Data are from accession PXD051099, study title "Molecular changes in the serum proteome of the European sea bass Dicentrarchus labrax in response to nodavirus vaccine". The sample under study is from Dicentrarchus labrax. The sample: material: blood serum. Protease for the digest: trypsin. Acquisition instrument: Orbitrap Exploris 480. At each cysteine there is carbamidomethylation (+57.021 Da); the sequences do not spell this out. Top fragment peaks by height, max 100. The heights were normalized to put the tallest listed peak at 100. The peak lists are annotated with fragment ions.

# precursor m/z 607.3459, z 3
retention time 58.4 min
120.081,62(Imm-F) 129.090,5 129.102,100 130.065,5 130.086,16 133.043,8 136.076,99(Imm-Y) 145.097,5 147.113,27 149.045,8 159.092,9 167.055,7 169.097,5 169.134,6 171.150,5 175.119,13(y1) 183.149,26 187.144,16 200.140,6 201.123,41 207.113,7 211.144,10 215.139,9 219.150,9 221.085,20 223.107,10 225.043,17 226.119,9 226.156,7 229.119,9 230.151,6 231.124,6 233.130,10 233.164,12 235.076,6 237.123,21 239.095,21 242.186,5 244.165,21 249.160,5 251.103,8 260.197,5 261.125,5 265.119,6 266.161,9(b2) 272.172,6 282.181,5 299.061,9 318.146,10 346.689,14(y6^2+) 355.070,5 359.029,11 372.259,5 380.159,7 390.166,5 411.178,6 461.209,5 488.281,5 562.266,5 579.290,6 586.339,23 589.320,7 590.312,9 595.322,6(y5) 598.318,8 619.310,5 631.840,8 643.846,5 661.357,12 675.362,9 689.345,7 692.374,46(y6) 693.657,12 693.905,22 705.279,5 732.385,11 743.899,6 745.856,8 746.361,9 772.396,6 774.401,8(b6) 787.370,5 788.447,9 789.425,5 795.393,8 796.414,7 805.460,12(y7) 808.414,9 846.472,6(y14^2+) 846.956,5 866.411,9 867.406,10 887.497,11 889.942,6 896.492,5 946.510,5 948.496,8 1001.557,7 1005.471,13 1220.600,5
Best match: KHFFVDLKLPYSVAR, probability 99%
Share of listed intensity explained: 23%
Bond coverage: 7 of 14
From protein: Complement component c3b, tandem duplicate 1 (LOC127354096, A0A8C4GSL5)
Residues: 946-960
Protein's organism: Dicentrarchus labrax
Measured neutral mass: 1819.016 Da